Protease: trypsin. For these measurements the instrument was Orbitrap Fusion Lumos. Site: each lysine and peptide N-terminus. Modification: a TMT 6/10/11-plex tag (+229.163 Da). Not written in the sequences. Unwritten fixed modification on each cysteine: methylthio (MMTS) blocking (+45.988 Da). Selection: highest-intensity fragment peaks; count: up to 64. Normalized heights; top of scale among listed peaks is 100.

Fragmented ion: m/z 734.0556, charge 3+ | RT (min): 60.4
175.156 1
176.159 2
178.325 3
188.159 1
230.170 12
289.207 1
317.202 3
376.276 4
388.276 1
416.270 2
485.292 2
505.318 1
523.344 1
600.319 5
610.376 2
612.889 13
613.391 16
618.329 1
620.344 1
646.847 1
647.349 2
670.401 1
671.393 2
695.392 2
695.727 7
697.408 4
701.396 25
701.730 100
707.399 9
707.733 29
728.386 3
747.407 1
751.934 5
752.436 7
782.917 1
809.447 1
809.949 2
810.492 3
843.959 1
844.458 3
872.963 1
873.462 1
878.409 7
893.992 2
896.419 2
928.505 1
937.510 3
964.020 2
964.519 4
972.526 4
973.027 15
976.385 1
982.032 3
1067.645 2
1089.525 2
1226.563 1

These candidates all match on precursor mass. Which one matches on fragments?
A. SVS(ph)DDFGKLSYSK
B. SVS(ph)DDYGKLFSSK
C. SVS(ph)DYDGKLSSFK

SVS(ph)DYDGKLSSFK, listed as C. b and y ions matched in the spectrum: 5 for A, 9 for B and 12 for C.

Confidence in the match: 99%
Labelled peaks:
230.170 intact tag
289.207 a1
317.202 b1
376.276 y1
388.276 a2
416.270 b2
485.292 b3-H3PO4
523.344 y2
600.319 b4-H3PO4
610.376 y3
612.889 y7^2
613.391 y7^2 M+1
646.847 b8-H3PO4^2
647.349 b8-H3PO4^2 M+1
670.401 y8^2
697.408 y4
701.396 precursor-H3PO4^3
728.386 precursor-NH3^3
751.934 y9^2
752.436 y9^2 M+1
809.447 y10^2
809.949 y10^2 M+1
810.492 y5
843.959 y11-H3PO4^2
878.409 b6-H3PO4
976.385 b6